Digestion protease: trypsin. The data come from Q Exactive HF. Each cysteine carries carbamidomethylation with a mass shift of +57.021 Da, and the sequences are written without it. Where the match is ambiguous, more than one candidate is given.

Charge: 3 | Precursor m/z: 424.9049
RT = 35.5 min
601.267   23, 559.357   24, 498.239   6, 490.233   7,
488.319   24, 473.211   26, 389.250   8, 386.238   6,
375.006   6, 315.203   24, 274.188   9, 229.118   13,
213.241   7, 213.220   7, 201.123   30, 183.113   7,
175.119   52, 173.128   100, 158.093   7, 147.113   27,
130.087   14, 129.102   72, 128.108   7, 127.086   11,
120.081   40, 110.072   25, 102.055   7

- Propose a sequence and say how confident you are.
  SRNDQIATLVR
ID confidence: 0.99
Competing matches: -

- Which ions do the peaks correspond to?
  158.093,y1-NH3+
175.119,y1+
274.188,y2+
473.211,b4+
488.319,y4+
559.357,y5+
601.267,b5+

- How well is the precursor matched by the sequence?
  From the calculated m/z, 424.9055, an error of -1.4 ppm follows.

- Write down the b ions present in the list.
  b4 and b5.

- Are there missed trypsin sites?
  1 skipped, after R2.